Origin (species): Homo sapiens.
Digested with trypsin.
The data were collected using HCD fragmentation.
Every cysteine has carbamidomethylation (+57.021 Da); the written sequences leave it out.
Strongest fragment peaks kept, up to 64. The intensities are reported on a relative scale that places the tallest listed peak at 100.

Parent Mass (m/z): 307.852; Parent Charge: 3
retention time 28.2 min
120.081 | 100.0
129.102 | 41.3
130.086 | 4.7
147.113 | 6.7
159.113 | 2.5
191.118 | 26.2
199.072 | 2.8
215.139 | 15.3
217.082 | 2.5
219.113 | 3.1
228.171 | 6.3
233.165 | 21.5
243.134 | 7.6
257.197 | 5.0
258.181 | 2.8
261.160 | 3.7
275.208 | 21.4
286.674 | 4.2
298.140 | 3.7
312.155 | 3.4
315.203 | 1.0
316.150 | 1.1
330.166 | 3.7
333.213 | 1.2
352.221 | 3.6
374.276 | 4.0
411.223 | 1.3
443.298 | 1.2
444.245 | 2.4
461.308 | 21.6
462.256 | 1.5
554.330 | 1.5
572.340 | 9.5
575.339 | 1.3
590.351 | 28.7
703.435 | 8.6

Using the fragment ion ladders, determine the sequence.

Given a precursor m/z of 307.852 and a charge of 3+, the neutral mass equals 920.534 Da.

y series | from C-terminus | start H2O + H+ (19.018):
y1 147.113: +128.095 = K
y2 275.208: +128.095 = K
y3 374.276: +99.068 = V
y4 461.308: +87.032 = S
y5 590.351: +129.043 = E
y6 703.435: +113.084 = L/I
What remains between the final y ion and the whole peptide (MH+)? 218.11 = a gap, perhaps A + F

Together the steps give (218.11 Da)LESVKK, with each open stretch written as its mass. Each L may be isoleucine.

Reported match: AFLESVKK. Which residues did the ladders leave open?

AF accounts for the 218.11 gap (calc. 218.106).
The whole peptide comes to 920.533 Da, against 920.534 measured.

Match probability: 99%
Identified fragments:
- 120.081: imm F
- 129.102: y1-H2O
- 130.086: y1-NH3
- 147.113: y1
- 191.118: a2
- 199.072: int ES-H2O
- 215.139: int LE-CO
- 217.082: int ES
- 219.113: b2
- 228.171: int VK
- 233.165: int FL-CO
- 243.134: int LE
- 257.197: y2-H2O
- 258.181: y2-NH3
- 261.160: int FL
- 275.208: y2
- 286.674: y5-H2O++
- 298.140: int ESV-H2O
- 312.155: int LES-H2O
- 315.203: int SVK
- 316.150: int ESV
- 330.166: int LES
- 352.221: y6++
- 374.276: y3
- 443.298: y4-H2O
- 444.245: int ESVK
- 461.308: y4
- 572.340: y5-H2O
- 590.351: y5
- 703.435: y6